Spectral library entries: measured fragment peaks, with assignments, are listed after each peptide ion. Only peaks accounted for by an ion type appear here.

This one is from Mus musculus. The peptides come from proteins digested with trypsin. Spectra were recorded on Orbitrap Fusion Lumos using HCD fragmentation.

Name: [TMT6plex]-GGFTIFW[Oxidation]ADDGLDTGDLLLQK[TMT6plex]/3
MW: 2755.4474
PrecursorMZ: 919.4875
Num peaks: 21
120.081 30 immonium F
230.170 74 intact tag
376.276 78 y1
491.282 18 b3
504.335 49 y2
564.335 15 a4
592.330 68 b4
617.419 64 y3
677.419 25 a5
687.404 16 b5-H2O
705.414 100 b5
730.503 36 y4
824.487 23 a6
843.587 21 y5
852.482 84 b6
1015.636 18 y7
1054.556 26 b7
1116.680 15 y8
1231.709 16 y9
1355.646 18 b10
1412.667 18 b11
How sure: probable